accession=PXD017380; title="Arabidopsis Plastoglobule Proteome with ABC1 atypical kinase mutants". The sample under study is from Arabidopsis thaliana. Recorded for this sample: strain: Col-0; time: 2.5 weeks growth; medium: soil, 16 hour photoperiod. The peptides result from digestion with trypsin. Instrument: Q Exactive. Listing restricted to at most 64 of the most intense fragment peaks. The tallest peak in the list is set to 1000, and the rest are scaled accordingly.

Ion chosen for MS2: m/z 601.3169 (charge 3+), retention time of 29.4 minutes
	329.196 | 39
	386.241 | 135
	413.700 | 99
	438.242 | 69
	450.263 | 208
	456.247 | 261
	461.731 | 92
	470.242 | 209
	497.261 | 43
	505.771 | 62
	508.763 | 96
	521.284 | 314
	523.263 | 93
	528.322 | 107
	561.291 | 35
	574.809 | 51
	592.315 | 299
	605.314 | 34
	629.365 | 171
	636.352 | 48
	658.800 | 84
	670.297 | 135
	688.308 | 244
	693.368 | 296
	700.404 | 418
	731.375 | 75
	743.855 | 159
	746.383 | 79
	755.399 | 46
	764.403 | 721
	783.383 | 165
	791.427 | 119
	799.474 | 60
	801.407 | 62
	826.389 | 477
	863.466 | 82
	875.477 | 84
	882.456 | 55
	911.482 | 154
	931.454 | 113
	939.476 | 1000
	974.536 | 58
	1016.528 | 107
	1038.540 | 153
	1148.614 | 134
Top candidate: GVM[Oxidation]ITHGNLVATAAGVM[Oxidation]K
How sure: probable, 90%
Modifications: oxidation on M3 and oxidation on M17 | Molecular formula: C76H132N22O24S2 | Theoretical neutral mass: 1800.9226 Da | Explained intensity: 64% | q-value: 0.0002 | Precursor neutral mass: 1800.929 Da | Residues the ladder does not order: G1-N8, A14-K18
Peak assignments:
	329.196 | 39 = n/a
	386.241 | 135 = y(4)-CH4SO
	413.700 | 99 = b(8)++
	438.242 | 69 = n/a
	450.263 | 208 = n/a
	456.247 | 261 = n/a
	461.731 | 92 = b(9)-NH3++
	470.242 | 209 = b(9)++
	497.261 | 43 = n/a
	505.771 | 62 = n/a
	508.763 | 96 = n/a
	521.284 | 314 = y(5)
	523.263 | 93 = n/a
	528.322 | 107 = n/a
	561.291 | 35 = n/a
	574.809 | 51 = n/a
	592.315 | 299 = y(6)
	605.314 | 34 = n/a
	629.365 | 171 = y(7)-CH4SO
	636.352 | 48 = n/a
	658.800 | 84 = n/a
	670.297 | 135 = n/a
	688.308 | 244 = n/a
	693.368 | 296 = y(7)
	700.404 | 418 = y(8)-CH4SO
	731.375 | 75 = n/a
	743.855 | 159 = n/a
	746.383 | 79 = y(8)-H2O
	755.399 | 46 = n/a
	764.403 | 721 = y(8)
	783.383 | 165 = n/a
	791.427 | 119 = n/a
	799.474 | 60 = y(9)-CH4SO
	801.407 | 62 = n/a
	826.389 | 477 = b(8)
	863.466 | 82 = y(9)
	875.477 | 84 = b(9)-CH4SO
	882.456 | 55 = n/a
	911.482 | 154 = a(9)
	931.454 | 113 = n/a
	939.476 | 1000 = b(9)
	974.536 | 58 = n/a
	1016.528 | 107 = n/a
	1038.540 | 153 = b(10)
	1148.614 | 134 = n/a